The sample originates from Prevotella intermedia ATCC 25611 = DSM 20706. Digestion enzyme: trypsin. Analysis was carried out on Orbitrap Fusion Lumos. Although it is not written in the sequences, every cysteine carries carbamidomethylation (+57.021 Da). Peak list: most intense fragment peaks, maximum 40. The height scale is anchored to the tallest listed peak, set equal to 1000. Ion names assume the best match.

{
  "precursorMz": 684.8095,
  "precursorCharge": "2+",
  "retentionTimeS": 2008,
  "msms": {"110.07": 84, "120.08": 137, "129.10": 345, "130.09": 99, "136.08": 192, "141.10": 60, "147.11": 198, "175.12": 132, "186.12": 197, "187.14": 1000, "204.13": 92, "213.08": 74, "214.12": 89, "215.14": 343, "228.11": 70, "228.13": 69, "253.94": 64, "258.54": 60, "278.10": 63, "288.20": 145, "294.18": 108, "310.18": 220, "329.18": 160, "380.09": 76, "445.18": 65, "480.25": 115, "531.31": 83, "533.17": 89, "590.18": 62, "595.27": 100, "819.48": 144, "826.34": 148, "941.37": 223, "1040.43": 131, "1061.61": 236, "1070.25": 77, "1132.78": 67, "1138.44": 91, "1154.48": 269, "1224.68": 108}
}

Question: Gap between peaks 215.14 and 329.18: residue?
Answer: Taking the difference yields 114.04, in agreement with asparagine (N), residue mass 114.04.

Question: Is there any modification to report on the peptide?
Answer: Nope.

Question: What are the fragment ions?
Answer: y1 (147.11), y2 (294.18), y4 (480.25), y5 (595.27), y7 (826.34), y8 (941.37), y9 (1040.43), y10 (1154.48), b2 (215.14), b3 (329.18), y1-H2O (129.10), y1-NH3 (130.09), a2 (187.14), internal NV-CO (186.12), internal NV (214.12), internal IN (228.13), immonium F (120.08)

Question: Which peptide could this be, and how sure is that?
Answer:
1) TINVDCADADFK, 99%

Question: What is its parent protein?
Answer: Adhesin (CUB97_09150, A0A2M8MB51), residues 520 to 531 (shared; other genes: 12).

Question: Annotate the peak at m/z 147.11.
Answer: The ion at m/z 147.11 is y1, corresponding to the last residue (K), charge 1+.

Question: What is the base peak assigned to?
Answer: The annotation at m/z 187.14 is a2, which stands for the first 2 residues (TI), charge 1+, minus CO.